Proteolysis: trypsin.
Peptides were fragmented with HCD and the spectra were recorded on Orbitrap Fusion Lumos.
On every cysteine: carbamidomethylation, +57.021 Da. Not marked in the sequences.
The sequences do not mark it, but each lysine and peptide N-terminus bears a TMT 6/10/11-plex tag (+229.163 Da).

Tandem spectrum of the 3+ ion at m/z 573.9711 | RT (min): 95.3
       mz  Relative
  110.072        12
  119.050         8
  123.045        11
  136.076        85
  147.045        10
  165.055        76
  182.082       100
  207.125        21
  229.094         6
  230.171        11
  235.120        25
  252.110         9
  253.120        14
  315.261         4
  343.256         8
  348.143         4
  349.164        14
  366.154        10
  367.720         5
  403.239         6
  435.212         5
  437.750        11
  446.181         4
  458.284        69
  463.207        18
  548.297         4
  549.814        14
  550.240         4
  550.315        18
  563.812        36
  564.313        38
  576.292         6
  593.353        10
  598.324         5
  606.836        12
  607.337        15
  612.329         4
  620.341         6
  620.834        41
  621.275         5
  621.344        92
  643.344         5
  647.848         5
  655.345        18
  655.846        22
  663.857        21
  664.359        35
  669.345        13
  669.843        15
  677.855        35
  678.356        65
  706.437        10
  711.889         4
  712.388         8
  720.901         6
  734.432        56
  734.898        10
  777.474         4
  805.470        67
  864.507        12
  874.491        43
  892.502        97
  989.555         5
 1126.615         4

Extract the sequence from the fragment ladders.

The neutral mass calculated from the precursor m/z 573.9711 and charge 3+ is 1718.891 Da.

b series, N-terminal residue first, counted from a proton (1.007):
b1 343.256: +342.249 = L/I with the terminal +229.16
b2 458.284: +115.028 = D
b3 621.344: +163.060 = Y
b4 734.432: +113.088 = L/I
b5 805.470: +71.038 = A
b6 892.502: +87.032 = S
b7 989.555: +97.053 = P
b8 1126.615: +137.060 = H
MH+ - H2O - last b ion: 575.27 = a stretch that the mass alone does not identify

Reading, N- to C-terminus: LDYLASPH[575.27] (unresolved stretches are given as masses). L = Leu or Ile.

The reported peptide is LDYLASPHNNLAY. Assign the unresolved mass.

- NNLAY: calculated 575.270, observed 575.27
Whole peptide: calculated 1718.883 Da, measured 1718.891.

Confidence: 99%
Peak labels: 182.08 is y1; 892.50 is b6; 621.34 is b3; 136.08 is Imm-Y; 458.28 is b2; 805.47 is b5; 734.43 is b4; 874.49 is b6-H2O; 620.83 is b9^2; 564.31 is b8^2+i; 563.81 is b8^2; 677.86 is b10^2; 235.12 is int(PH); 207.13 is int(PH-CO); 463.21 is int(PHNN); 669.84 is b10-NH3^2+i; 253.12 is y2; 349.16 is int(PHN); 669.35 is b10-NH3^2; 110.07 is Imm-H; 864.51 is a6; 230.17 is whole tag; 593.35 is a3; 366.15 is int(HNN); 706.44 is a4; 252.11 is int(HN); 343.26 is b1; 229.09 is int(NN); 576.29 is int(PHNNL); 989.56 is b7; 1126.62 is b8; 777.47 is a5; 315.26 is a1